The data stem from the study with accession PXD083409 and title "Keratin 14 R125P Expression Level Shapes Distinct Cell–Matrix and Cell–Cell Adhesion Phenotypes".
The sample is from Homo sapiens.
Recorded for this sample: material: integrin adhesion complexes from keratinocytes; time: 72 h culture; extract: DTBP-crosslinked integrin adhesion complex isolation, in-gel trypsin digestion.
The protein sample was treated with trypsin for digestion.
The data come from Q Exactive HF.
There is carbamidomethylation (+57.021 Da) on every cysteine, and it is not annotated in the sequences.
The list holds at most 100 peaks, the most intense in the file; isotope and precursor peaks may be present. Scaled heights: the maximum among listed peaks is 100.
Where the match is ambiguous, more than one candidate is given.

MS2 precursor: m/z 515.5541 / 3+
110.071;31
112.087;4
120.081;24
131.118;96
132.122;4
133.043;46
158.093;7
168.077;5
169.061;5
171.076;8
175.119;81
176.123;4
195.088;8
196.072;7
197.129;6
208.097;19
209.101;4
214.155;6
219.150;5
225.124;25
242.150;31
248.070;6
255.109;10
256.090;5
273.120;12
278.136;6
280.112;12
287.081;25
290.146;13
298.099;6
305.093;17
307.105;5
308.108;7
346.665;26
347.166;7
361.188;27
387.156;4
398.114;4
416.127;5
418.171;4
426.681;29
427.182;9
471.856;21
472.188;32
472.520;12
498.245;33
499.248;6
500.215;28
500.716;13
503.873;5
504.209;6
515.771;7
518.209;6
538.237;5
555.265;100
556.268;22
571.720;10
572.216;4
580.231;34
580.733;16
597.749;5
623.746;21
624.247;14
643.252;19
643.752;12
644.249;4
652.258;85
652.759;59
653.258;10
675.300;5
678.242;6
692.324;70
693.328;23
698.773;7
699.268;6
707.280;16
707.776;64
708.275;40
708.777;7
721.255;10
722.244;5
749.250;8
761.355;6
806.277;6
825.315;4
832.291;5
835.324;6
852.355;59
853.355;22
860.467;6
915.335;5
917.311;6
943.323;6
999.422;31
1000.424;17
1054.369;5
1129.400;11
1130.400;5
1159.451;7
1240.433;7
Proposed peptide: LQGSCFCHGHADR - high
Modifications: only the fixed ones
Elemental formula: C62H93N23O20S2
Monoisotopic mass: 1543.6409 Da
Share of listed intensity explained: 75%
Bond coverage: 10 of 12
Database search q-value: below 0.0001
From protein: Laminin subunit beta-3 (LAMB3, Q13751)
Protein positions: 246-258
Organism: Homo sapiens
Observed mass: 1543.640 Da
Order not fixed by the main ion series: L1-Q2, H10-A11
Matched peaks: 110.071 imm. H | 112.087 imm. R-NH3 | 120.081 imm. F | 133.043 imm. C(cam) | 158.093 y1-NH3 | 175.119 y1 | 176.123 y1 iso1 | 195.088 HG internal | 214.155 a2 | 225.124 b2-NH3 | 242.150 b2 | 248.070 SC internal | 273.120 y2-NH3 | 278.136 y5++ | 280.112 CF-CO internal | 287.081 GSC-H2O internal | 290.146 y2 | 298.099 CH internal | 305.093 GSC internal | 308.108 CF internal | 346.665 y6++ | 347.166 y6++ iso1 | 418.171 y7-NH3++ | 426.681 y7++ | 427.182 y7++ iso1 | 498.245 y4 | 499.248 y4 iso1 | 500.215 y8++ | 500.716 y8++ iso1 | 538.237 y5-NH3 | 555.265 y5 | 556.268 y5 iso1 | 571.720 y9-NH3++ | 580.231 y9++ | 580.733 y9++ iso1 | 623.746 y10++ | 624.247 y10++ iso1 | 643.252 y11-H2O++ | 643.752 y11-H2O++ iso1 | 644.249 y11-H2O++ iso2 | 652.258 y11++ | 652.759 y11++ iso1 | 653.258 y11++ iso2 | 675.300 b6-H2O | 692.324 y6 | 693.328 y6 iso1 | 707.280 y12-H2O++ | 707.776 y12-NH3++ | 708.275 y12-NH3++ iso1 | 708.777 y12-NH3++ iso2 | 835.324 b7-H2O | 852.355 y7 | 853.355 y7 iso1 | 999.422 y8 | 1000.424 y8 iso1 | 1159.451 y9